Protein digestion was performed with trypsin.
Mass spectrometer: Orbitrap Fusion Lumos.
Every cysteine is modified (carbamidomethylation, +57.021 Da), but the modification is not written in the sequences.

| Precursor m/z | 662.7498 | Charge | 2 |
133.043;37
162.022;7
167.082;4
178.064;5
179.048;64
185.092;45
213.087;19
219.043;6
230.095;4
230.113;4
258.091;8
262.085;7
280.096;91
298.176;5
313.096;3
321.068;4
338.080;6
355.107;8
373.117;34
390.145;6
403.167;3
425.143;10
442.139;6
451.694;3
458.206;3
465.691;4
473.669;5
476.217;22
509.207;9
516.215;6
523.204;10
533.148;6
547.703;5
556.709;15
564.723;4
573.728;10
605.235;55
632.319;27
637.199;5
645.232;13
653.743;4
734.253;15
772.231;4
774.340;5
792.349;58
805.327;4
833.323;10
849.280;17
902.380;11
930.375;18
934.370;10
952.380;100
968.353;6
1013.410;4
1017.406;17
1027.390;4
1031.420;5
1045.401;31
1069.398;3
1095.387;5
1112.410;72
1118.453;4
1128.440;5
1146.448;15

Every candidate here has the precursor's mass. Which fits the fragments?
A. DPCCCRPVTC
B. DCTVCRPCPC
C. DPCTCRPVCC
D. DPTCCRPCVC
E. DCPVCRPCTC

A, i.e. DPCCCRPVTC. How many b and y ions does each candidate match? 19 for A, 4 for B, 9 for C, 7 for D and 9 for E.

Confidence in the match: 99%
Fragment assignments: {"133.043": "imm. C(cam)", "179.048": "y1", "185.092": "a2", "213.087": "b2", "230.095": "internal PC-CO", "258.091": "internal PC", "262.085": "y2-H2O", "280.096": "y2", "298.176": "internal PVT", "321.068": "internal CC", "355.107": "b3-H2O", "373.117": "b3", "425.143": "b6 2+", "458.206": "y4-H2O", "473.669": "b7 2+", "476.217": "y4", "523.204": "b8 2+", "533.148": "b4", "547.703": "y8-H2O 2+", "556.709": "y8 2+", "564.723": "b9-H2O 2+", "573.728": "b9 2+", "605.235": "y9 2+", "632.319": "y5", "637.199": "internal CCCR", "653.743": "precursor-H2O 2+", "734.253": "internal PCCCR", "774.340": "y6-H2O", "792.349": "y6", "849.280": "b6", "934.370": "y7-H2O", "952.380": "y7", "1017.406": "a8", "1027.390": "b8-H2O", "1045.401": "b8", "1095.387": "y8-NH3", "1112.410": "y8", "1118.453": "a9", "1128.440": "b9-H2O", "1146.448": "b9"}